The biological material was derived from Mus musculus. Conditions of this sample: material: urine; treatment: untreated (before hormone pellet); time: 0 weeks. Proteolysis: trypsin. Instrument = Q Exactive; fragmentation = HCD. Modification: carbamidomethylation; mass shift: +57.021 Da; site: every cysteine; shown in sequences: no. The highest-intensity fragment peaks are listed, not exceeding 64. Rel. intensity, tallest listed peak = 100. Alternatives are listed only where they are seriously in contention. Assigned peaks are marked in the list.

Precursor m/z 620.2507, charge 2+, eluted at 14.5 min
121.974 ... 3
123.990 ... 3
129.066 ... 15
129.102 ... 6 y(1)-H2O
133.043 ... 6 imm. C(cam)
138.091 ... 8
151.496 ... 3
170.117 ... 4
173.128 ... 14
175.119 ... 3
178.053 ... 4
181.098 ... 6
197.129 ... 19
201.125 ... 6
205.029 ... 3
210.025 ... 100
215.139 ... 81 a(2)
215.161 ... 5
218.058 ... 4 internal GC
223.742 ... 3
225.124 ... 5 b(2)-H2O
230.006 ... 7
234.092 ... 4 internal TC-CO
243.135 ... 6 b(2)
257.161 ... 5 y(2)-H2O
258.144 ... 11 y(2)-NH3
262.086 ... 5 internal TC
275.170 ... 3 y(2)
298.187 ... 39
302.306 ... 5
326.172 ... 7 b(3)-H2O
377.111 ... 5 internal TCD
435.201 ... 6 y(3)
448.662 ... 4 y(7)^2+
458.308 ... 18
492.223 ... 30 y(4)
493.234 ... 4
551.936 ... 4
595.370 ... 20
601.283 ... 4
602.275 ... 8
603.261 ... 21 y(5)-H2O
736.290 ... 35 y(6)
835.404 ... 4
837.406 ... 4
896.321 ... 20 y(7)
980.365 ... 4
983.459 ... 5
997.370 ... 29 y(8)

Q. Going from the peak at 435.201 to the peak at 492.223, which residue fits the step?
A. Subtraction gives 57.022, which matches the residue mass of glycine (G) (57.021).

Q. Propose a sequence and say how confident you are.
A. EITCDEGCQK
How sure: 99%

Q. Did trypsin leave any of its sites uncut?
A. It has none.

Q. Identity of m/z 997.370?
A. m/z 997.370 is identified as y(8), representing the last 8 residues (TCDEGCQK), charge 1+.

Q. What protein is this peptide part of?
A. Odorant-binding protein 1b (Obp1b, A2AEP0), residues 54 to 63 (not unique: other genes encoding it, 1).